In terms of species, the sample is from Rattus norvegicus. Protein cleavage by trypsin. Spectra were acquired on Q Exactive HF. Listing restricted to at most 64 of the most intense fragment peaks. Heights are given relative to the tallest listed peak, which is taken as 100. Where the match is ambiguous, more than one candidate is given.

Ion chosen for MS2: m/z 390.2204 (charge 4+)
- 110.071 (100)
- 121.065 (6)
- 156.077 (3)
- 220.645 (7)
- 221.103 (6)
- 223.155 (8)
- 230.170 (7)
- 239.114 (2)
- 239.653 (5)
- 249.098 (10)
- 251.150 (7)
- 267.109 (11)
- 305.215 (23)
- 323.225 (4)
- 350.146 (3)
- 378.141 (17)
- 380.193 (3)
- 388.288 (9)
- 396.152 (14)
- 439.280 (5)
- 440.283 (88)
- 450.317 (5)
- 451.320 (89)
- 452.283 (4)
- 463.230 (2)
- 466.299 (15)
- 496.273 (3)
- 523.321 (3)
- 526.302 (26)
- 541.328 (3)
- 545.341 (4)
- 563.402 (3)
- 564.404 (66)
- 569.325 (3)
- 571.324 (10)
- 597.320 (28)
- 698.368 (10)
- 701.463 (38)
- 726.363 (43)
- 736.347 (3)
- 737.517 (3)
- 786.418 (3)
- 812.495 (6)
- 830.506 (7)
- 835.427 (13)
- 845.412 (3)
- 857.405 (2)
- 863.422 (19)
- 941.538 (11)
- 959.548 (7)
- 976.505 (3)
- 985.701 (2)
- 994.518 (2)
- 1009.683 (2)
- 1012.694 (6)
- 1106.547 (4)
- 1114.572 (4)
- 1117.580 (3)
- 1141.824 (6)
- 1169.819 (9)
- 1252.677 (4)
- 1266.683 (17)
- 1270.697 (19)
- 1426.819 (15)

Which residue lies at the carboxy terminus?
Lysine (K)

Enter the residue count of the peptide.
The peptide is 7 residues long.

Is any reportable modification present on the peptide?
Yes; a TMTpro tag on the N-terminus and a TMTpro tag on K7.

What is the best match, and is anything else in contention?
(tmtpro)-MYEEHLK(tmtpro)
Match probability: 0.99
Alternatives: -

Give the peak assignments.
110.071 = immonium H | 305.215 = whole tag | 378.141 = int EEH-H2O | 380.193 = int EHL | 396.152 = int EEH | 451.320 = y1+ | 564.404 = y2+ | 571.324 = a2+ | 701.463 = y3+ | 812.495 = y4-H2O+ | 830.506 = y4+ | 857.405 = b4+ | 941.538 = y5-H2O+ | 959.548 = y5+

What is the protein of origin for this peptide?
Enhancer of rudimentary homolog (Erhl1, D4A5C2), residues 68 to 74; number of other genes with the same peptide: 1.

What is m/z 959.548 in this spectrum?
mz=959.548; ion=y5+; description=the last 5 residues (EEHLK), charge 1+

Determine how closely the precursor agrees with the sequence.
The computed m/z is 390.2202; the error is therefore +0.4 ppm.

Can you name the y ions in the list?
y1, y2, y3, y4 and y5.